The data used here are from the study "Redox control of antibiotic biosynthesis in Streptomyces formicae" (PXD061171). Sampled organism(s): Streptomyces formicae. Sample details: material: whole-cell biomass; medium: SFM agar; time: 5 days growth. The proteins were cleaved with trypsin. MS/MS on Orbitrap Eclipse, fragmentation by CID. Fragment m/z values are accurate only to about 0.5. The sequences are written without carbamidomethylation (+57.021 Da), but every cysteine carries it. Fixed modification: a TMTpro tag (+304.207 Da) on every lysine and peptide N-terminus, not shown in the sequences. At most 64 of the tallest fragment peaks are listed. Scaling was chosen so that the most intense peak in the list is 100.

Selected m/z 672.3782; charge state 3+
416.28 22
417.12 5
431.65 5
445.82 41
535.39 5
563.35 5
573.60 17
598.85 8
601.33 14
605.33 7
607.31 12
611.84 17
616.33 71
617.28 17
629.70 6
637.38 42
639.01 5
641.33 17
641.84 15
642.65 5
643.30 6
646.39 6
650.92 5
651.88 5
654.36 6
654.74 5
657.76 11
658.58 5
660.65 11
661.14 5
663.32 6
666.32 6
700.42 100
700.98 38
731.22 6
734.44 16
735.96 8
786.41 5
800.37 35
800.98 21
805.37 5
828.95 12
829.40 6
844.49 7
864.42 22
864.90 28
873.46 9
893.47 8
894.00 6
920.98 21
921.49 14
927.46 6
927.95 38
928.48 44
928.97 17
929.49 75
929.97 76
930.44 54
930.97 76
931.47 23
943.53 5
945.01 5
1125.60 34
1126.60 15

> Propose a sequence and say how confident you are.
1. TAGAERPALLDAEGALR (confidence 99%)

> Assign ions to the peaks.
[(700.42, "b11++"), (616.33, "y6+"), (445.82, "b6++"), (800.37, "b13++"), (1125.60, "y11+"), (864.90, "b15++"), (416.28, "y4+"), (920.98, "b16++"), (617.28, "y6+ iso1"), (641.33, "y12++"), (734.44, "b5+"), (1126.60, "y11+ iso1"), (828.95, "b14++"), (873.46, "b6-NH3+"), (735.96, "b12++"), (605.33, "b4+"), (844.49, "y8+"), (417.12, "y4+ iso1"), (805.37, "y16++"), (563.35, "y11++")]